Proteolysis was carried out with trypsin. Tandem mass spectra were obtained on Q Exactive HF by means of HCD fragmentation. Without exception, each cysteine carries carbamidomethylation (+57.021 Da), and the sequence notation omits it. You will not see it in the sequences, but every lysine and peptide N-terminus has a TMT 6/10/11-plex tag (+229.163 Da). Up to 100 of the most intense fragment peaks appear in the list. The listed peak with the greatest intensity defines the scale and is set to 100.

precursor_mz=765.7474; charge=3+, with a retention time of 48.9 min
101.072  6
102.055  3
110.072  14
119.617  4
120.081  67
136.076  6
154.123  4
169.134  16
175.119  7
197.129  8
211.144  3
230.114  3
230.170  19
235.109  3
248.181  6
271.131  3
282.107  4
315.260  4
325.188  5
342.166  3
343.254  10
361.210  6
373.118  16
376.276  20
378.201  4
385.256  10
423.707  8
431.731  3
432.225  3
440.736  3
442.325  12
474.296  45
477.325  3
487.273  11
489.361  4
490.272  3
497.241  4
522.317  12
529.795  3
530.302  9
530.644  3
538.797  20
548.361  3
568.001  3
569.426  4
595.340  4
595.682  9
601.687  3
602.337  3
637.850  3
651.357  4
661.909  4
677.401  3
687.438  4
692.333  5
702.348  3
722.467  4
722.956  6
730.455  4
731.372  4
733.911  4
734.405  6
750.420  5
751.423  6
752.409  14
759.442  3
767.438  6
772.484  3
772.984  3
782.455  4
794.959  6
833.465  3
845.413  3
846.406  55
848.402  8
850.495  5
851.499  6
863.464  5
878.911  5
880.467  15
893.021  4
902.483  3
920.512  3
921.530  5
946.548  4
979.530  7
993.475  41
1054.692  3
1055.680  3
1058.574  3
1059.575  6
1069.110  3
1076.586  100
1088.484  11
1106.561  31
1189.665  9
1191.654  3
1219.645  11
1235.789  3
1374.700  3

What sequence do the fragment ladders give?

The neutral mass calculated from the precursor m/z 765.7474 and charge 3+ is 2294.220 Da.

The y-ion series, read from the C-terminus, with a start of 19.018 (water plus a proton):
y1 175.119: +156.101 = R
y3 385.256: +210.137 = perhaps L/I + P (order unknown)
y4 522.317: +137.061 = H
y5 651.357: +129.040 = perhaps E
y6 752.409: +101.052 = T
y7 880.467: +128.058 = Q
y8 979.530: +99.063 = V
y9 1076.586: +97.056 = P
y10 1189.665: +113.079 = L/I
Gap between the last y ion and the whole peptide (MH+): 1105.56 = a gap (residues unknown)

From a start of one proton (1.007), the b ions read from the N-terminal end:
b1 361.210: +360.203 = M with the terminal +229.16
b2 474.296: +113.086 = L/I
b4 731.372: +257.076 = perhaps C(+57.02) + P (order unknown)
b5 846.406: +115.034 = D
b6 993.475: +147.069 = F
b7 1106.561: +113.086 = L/I
b8 1219.645: +113.084 = L/I

What the steps support is ML<gap 257.076>DFLLPVQT<gap 129.040>H<gap 210.137>R; they leave the rest open. Mass does not tell L from I, so L stands for either.

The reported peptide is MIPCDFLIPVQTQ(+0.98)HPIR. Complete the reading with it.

257.076: PC(+57.02), 257.083 by calculation
129.040: Q(+0.98), 129.043 by calculation
210.137: PI, 210.137 by calculation
Total: 2294.212 Da calculated, 2294.220 Da from the precursor.

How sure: 90%
Not ruled out: MIPCDFLIPVQ(+0.98)TQHPIR 10%
Fragment annotation for the leading candidate: 1076.586 (y9); 120.081 (imm F); 846.406 (b5); 474.296 (b2); 993.475 (b6); 1106.561 (b7); 538.797 (y9++); 230.170 (whole tag); 169.134 (int PV-CO); 373.118 (int PCD); 880.467 (y7); 110.072 (imm H); 752.409 (y6); 522.317 (y4); 1219.645 (b8); 385.256 (y3); 1189.665 (y10); 197.129 (int PV); 175.119 (y1); 979.530 (y8); 361.210 (b1); 101.072 (imm Q); 325.188 (int PVQ); 692.333 (int PVQTQ(+0.98)H); 731.372 (b4); 651.357 (y5); 595.340 (y10++); 230.114 (int QT); 431.731 (y7-H2O++); 529.795 (y9-H2O++); 1191.654 (a8); 1058.574 (y9-H2O); 432.225 (y7-NH3++); 490.272 (y8++); 440.736 (y7++); 211.144 (int IP)